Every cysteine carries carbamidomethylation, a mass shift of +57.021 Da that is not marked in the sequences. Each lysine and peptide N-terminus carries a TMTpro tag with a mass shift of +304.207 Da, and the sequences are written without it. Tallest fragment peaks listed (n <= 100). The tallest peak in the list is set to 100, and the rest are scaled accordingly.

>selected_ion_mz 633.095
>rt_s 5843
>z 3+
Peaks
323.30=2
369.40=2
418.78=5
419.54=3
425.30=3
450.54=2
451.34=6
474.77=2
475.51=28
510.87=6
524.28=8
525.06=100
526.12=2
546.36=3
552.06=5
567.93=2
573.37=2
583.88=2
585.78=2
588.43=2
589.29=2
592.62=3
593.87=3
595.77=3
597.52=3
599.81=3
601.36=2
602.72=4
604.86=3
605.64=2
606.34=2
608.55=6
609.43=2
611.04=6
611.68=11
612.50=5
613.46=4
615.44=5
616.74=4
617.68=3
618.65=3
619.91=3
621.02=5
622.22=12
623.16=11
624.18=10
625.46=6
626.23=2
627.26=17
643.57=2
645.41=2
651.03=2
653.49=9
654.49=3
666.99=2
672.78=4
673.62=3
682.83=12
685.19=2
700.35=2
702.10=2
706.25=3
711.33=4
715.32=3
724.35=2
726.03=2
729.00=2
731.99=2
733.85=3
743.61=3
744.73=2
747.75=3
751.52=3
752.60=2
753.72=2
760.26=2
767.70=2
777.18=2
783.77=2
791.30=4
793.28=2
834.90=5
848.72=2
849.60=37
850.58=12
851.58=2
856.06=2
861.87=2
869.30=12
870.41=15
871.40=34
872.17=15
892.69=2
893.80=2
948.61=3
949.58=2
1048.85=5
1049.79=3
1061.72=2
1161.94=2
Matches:
#1 KVLVPVTTK: confident
Share of listed intensity explained: 35%
Backbone bonds with an ion: 5 of 8
Protein: Chaperone Ric-8B (RIC8B, Q9NVN3)
Organism: Homo sapiens
Residues the ladder does not order: K1-V2, P5-V6
Peak identities: y5++ 425.30 | y1 451.34 | b4++ 525.06 | precursor-H2O+++ 627.26 | y3 653.49 | y3 M+1 654.49 | y5 849.60 | y5 M+1 850.58 | y6 948.61 | b4 1048.85 | b4 M+1 1049.79 | y7 1061.72

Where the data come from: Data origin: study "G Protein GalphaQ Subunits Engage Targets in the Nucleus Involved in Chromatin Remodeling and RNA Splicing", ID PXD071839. The sample under study is from Homo sapiens. The digestion used trypsin. Mass spectrometer Orbitrap Fusion, fragmentation CID. Low-resolution MS/MS; allow 0.5 m/z on fragment masses.